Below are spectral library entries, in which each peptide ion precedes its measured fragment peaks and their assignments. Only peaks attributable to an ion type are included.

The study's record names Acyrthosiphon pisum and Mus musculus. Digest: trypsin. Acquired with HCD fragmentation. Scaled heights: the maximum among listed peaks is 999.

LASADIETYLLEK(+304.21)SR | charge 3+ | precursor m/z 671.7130
m/z 136.076 intensidad 170 (imm. Y)
m/z 157.133 intensidad 999 (a2)
m/z 159.076 intensidad 301 (int(AS))
m/z 175.119 intensidad 132 (y1)
m/z 185.128 intensidad 727 (b2)
m/z 254.150 intensidad 203 (b3-H2O)
m/z 272.161 intensidad 187 (b3)
m/z 274.103 intensidad 478 (int(SAD))
m/z 606.867 intensidad 158 (y7++)
m/z 657.391 intensidad 420 (y8++)
m/z 721.912 intensidad 631 (y9++)
m/z 722.414 intensidad 702 (y9++ isotope)
m/z 778.454 intensidad 408 (y10++)
m/z 778.956 intensidad 515 (y10++ isotope)
m/z 823.496 intensidad 162 (y4)
m/z 835.968 intensidad 402 (y11++)
m/z 836.469 intensidad 560 (y11++ isotope)
m/z 871.487 intensidad 174 (y12++)
m/z 871.988 intensidad 281 (y12++ isotope)
m/z 915.002 intensidad 393 (y13++)
m/z 915.504 intensidad 748 (y13++ isotope)
m/z 936.580 intensidad 246 (y5)
m/z 950.521 intensidad 134 (y14++)
m/z 951.022 intensidad 286 (y14++ isotope)
m/z 1049.664 intensidad 219 (y6)
m/z 1212.728 intensidad 159 (y7)
m/z 1313.776 intensidad 185 (y8)
m/z 1442.818 intensidad 151 (y9)
m/z 1443.821 intensidad 155 (y9 isotope)
Probability: 99%

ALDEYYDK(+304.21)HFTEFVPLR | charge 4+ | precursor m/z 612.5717
m/z 110.071 intensidad 500 (imm. H)
m/z 120.081 intensidad 229 (imm. F)
m/z 136.076 intensidad 388 (imm. Y)
m/z 157.133 intensidad 999 (a2)
m/z 175.119 intensidad 256 (y1)
m/z 185.128 intensidad 205 (b2)
m/z 217.082 intensidad 90 (int(DE-CO))
m/z 229.118 intensidad 63 (int(LD))
m/z 245.077 intensidad 201 (int(DE))
m/z 285.135 intensidad 60 (int(HF))
m/z 300.155 intensidad 68 (b3)
m/z 305.214 intensidad 128 (tag ion)
m/z 368.229 intensidad 174 (y3-NH3)
m/z 385.256 intensidad 300 (y3)
m/z 408.140 intensidad 77 (int(DEY))
m/z 484.324 intensidad 77 (y4)
m/z 548.337 intensidad 80 (int(DK(+304.21)))
m/z 573.309 intensidad 54 (y9++)
m/z 631.393 intensidad 196 (y5)
m/z 711.402 intensidad 103 (int(YDK(+304.21)))
m/z 755.050 intensidad 92 (y15+++)
m/z 760.435 intensidad 173 (y6)
m/z 789.460 intensidad 51 (y10++)
m/z 846.974 intensidad 55 (y11++)
m/z 861.483 intensidad 660 (y7)
m/z 1008.552 intensidad 525 (y8)
m/z 1145.611 intensidad 215 (y9)
Probability: 99%